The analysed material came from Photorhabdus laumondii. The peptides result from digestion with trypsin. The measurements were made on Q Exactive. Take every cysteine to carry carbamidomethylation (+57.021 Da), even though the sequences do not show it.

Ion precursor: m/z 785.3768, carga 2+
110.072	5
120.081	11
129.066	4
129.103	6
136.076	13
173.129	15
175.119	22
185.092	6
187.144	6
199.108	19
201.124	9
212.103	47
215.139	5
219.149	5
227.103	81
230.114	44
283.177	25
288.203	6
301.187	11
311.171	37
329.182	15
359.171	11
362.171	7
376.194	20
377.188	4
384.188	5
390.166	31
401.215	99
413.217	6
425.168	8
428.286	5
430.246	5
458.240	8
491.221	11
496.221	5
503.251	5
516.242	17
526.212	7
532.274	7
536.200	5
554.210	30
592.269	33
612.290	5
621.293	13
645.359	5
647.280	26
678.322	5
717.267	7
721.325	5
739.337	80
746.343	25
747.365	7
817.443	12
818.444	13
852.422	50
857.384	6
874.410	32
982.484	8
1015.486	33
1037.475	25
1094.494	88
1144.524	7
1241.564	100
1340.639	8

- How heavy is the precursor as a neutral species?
  By the relation M = (m/z − 1.00728) × 2, M is 1568.739 Da.

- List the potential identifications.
  GATVFGYQVMDPER
Estimated probability: 0.99

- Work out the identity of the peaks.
  120.081 immonium F | 129.066 b2 | 136.076 immonium Y | 173.129 int TV-CO | 175.119 y1 | 199.108 int PE-CO | 201.124 int TV | 212.103 b3-H2O | 227.103 int PE | 230.114 b3 | 301.187 a4 | 311.171 b4-H2O | 329.182 b4 | 359.171 int QVM | 384.188 y3-NH3 | 401.215 y3 | 458.240 b5-H2O | 496.221 int FGYQ | 516.242 y4 | 647.280 y5 | 678.322 b7-H2O | 857.384 y7-NH3 | 874.410 y7 | 1037.475 y8 | 1094.494 y9 | 1241.564 y10 | 1340.639 y11

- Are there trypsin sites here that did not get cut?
  No, none.

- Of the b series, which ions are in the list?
  b2, b3 and b4.

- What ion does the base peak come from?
  The annotation at m/z 1241.564 is y10, which stands for the last 10 residues (FGYQVMDPER), charge 1+.

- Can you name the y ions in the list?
  y1, y3, y4, y5, y7, y8, y9, y10 and y11.